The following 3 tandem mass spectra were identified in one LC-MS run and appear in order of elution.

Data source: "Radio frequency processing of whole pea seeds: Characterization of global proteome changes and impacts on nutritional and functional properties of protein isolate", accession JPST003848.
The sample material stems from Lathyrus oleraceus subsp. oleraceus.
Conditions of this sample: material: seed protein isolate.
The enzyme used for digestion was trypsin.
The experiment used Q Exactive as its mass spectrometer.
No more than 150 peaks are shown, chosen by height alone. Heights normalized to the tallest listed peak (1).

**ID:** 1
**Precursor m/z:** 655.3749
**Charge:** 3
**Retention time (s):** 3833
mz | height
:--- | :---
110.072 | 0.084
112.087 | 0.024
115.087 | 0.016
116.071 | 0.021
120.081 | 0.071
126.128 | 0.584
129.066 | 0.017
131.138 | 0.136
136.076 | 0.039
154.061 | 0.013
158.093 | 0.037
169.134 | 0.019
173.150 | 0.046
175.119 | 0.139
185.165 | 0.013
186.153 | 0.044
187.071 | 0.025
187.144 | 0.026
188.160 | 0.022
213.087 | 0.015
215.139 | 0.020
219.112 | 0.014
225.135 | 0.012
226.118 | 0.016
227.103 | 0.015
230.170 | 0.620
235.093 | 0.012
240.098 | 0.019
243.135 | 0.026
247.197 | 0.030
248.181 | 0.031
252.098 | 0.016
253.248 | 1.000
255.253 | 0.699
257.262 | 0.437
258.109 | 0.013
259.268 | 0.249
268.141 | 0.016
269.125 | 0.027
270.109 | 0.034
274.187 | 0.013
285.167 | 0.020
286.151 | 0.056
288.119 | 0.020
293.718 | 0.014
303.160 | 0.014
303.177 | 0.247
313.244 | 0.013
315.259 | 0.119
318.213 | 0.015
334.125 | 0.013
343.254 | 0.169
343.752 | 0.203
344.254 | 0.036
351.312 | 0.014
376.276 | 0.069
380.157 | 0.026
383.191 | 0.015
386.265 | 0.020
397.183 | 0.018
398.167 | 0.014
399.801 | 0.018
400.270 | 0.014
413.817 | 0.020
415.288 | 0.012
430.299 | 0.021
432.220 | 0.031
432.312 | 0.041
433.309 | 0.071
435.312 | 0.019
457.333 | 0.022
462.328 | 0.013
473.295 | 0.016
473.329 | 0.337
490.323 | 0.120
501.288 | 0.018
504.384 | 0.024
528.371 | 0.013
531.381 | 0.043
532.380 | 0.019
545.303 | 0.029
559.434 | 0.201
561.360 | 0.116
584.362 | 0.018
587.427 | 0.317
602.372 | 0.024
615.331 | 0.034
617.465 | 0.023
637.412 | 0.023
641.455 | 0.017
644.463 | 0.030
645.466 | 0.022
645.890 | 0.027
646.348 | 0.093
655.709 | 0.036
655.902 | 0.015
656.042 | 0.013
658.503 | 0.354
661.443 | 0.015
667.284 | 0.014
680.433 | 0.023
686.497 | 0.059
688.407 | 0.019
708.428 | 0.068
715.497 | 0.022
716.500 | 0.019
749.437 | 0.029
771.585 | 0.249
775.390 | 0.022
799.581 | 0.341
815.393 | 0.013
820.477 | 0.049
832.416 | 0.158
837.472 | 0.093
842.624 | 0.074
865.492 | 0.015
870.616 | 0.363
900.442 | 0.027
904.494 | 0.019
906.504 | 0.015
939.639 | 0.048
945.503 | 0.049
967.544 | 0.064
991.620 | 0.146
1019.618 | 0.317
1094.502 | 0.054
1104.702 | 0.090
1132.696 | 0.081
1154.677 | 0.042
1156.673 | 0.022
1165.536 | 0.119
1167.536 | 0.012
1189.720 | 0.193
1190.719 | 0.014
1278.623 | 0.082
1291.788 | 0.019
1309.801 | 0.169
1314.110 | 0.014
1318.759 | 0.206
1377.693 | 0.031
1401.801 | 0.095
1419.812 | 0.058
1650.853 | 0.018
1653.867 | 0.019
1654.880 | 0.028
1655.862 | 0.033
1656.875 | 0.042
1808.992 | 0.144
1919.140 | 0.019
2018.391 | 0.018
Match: [+229.1629]-K[+229.1629]VIAC[+45.9877]IGETLEQR - fairly confident
Annotated peaks:
- 112.09: Imm-R-NH3
- 126.13: reporter ion
- 131.14: reporter ion
- 158.09: y1-NH3
- 175.12: y1
- 230.17: whole tag
- 270.11: int(GET-H2O)
- 285.17: y2-H2O
- 286.15: y2-NH3
- 288.12: int(GET)
- 303.18: y2
- 334.13: int(IAC[+45.9877])
- 343.75: b2^2
- 344.25: b2^2+i
- 432.22: y3
- 545.30: y4
- 559.43: a1
- 587.43: b1
- 646.35: y5
- 658.50: a2
- 686.50: b2
- 771.59: a3
- 775.39: y6
- 799.58: b3
- 815.39: y7-NH3
- 832.42: y7
- 842.62: a4
- 870.62: b4
- 945.50: y8
- 991.62: a5
- 1019.62: b5
- 1094.50: y9
- 1104.70: a6
- 1132.70: b6
- 1165.54: y10
- 1189.72: b7
- 1190.72: b7+i
- 1278.62: y11
- 1318.76: b8
- 1377.69: y12
- 1401.80: b9-H2O
- 1419.81: b9
Looks chimeric with: [TMT6plex]-IFAFEPK[TMT6plex], 2+, precursor 655.40. Ions: y1 376.28, y2 473.33, b2 490.32, b3 561.36, y3 602.37, b4 708.43, y4 749.44, y5 820.48, b5 837.47, y6 967.54

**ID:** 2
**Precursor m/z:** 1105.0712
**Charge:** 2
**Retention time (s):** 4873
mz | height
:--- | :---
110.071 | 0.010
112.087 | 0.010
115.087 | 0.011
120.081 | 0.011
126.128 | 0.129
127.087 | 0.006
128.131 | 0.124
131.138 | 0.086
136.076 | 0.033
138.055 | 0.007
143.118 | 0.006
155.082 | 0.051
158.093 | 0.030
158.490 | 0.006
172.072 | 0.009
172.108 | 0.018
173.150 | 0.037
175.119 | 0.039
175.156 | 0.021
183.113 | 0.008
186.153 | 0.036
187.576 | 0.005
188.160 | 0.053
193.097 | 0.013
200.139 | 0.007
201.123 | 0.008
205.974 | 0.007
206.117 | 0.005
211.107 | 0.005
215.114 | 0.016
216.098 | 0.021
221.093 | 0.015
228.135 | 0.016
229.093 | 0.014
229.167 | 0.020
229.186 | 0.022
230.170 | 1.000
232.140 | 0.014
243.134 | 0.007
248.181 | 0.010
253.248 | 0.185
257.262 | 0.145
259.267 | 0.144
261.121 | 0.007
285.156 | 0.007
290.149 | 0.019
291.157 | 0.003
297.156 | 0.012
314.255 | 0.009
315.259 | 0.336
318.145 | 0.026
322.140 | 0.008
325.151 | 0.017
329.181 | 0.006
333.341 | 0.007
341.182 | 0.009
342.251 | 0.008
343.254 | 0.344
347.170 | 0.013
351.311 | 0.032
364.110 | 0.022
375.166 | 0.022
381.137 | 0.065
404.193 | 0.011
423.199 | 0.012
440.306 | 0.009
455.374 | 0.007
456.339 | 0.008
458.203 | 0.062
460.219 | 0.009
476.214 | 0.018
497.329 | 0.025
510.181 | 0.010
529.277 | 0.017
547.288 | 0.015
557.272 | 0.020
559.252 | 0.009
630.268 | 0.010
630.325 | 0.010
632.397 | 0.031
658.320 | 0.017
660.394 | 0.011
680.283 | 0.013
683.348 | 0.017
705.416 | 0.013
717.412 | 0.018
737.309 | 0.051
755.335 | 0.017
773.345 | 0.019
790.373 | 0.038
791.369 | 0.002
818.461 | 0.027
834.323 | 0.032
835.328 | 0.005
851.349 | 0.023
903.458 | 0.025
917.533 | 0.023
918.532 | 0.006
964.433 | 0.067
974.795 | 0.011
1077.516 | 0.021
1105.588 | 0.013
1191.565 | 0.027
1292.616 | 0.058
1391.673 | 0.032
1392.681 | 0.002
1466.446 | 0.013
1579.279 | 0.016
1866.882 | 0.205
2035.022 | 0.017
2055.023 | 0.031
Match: [+229.1629]-LPGYGTVTNIINGGLEC[+45.9877]GR - fairly confident
Annotated peaks:
- 112.09: Imm-R-NH3
- 126.13: reporter ion
- 128.13: reporter ion
- 131.14: reporter ion
- 136.08: Imm-Y
- 158.09: y1-NH3
- 175.12: y1
- 215.11: y2-NH3
- 228.14: int(GGL)
- 229.09: int(NGG)
- 230.17: whole tag
- 232.14: y2
- 285.16: int(ING)
- 315.26: a1
- 318.15: int(PGY)
- 322.14: int(YGT)
- 329.18: int(TNI)
- 343.25: b1
- 364.11: y3-NH3
- 375.17: int(PGYG)
- 381.14: y3
- 440.31: b2
- 476.21: int(PGYGT)
- 497.33: b3
- 510.18: y4
- 632.40: a4
- 660.39: b4
- 680.28: y6
- 717.41: b5
- 737.31: y7
- 818.46: b6
- 834.32: y8-NH3
- 835.33: y8-NH3+i
- 851.35: y8
- 917.53: b7
- 918.53: b7+i
- 964.43: y9
- 1077.52: y10
- 1191.57: y11
- 1292.62: y12
- 1391.67: y13
- 1392.68: y13+i
- 1866.88: y18
- 2035.02: b18

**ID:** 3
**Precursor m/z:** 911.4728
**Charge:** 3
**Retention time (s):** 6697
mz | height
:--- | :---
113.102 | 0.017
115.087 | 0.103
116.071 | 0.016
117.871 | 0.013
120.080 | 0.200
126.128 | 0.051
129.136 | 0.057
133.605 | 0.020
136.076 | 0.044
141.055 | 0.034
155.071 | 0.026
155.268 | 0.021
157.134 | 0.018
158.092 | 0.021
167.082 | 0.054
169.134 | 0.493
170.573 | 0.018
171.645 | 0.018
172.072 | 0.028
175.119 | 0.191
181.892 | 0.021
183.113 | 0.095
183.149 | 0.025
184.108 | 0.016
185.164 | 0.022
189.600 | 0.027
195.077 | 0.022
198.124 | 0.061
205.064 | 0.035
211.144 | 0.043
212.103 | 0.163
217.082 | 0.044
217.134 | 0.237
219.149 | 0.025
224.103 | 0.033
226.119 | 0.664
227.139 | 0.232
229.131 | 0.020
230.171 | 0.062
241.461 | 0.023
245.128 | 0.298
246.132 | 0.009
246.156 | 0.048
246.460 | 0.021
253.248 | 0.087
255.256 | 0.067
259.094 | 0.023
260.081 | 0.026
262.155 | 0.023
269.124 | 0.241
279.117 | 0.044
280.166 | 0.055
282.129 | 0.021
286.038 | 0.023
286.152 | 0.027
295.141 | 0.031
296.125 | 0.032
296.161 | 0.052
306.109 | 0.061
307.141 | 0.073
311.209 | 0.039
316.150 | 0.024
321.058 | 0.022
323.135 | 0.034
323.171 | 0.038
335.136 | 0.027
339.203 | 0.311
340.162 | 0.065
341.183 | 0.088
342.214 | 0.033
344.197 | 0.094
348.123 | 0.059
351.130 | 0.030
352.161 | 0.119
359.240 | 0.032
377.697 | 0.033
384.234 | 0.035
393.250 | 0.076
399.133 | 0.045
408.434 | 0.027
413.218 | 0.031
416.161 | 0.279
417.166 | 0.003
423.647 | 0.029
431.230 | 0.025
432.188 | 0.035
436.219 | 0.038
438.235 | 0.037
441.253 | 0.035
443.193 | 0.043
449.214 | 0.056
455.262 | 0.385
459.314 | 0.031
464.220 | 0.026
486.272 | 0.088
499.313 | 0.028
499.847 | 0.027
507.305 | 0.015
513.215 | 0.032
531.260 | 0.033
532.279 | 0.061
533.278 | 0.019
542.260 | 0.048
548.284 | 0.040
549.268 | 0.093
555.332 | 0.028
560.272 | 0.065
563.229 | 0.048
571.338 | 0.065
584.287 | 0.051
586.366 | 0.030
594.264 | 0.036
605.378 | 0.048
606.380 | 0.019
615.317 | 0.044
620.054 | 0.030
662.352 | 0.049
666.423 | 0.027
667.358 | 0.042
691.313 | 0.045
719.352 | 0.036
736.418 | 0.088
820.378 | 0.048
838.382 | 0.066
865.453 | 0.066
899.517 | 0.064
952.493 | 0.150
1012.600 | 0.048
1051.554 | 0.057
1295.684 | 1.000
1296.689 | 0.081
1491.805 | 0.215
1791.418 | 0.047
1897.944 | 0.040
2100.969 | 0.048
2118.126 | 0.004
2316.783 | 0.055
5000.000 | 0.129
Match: [Acetyl]-ALNPQLFPNGM[Oxidation]PVPFVSEMFVLAR - confident
PTMs: acetylation on the N-terminus and oxidation on M11 | Share of listed intensity explained: 42% | Cleavages seen: 13 of 23
Annotated peaks:
- 120.08: Imm-F
- 126.13: reporter ion
- 129.14: reporter ion
- 158.09: y1-NH3
- 175.12: y1
- 227.14: b2
- 229.13: y2-NH3
- 246.16: y2
- 269.12: int(PNG)
- 316.15: int(VSE)
- 323.17: b3-H2O
- 339.20: int(PQL)
- 340.16: int(NPQ)
- 341.18: b3
- 342.21: y3-NH3
- 344.20: int(VPF)
- 348.12: int(SEM)
- 359.24: y3
- 416.16: int(PNGM[Oxidation])
- 417.17: int(PNGM[Oxidation])+i
- 431.23: int(PFVS)
- 438.24: b4
- 441.25: int(PVPF)
- 486.27: int(PQLF)
- 513.22: int(PNGM[Oxidation]P)
- 548.28: b5-H2O
- 549.27: b5-NH3
- 560.27: int(PFVSE)
- 605.38: y5
- 606.38: y5+i
- 662.35: b6-NH3
- 691.31: int(PFVSEM)
- 736.42: y6
- 865.45: y7
- 952.49: y8
- 1051.55: y9
- 1295.68: y11
- 1296.69: y11+i
- 1491.81: y13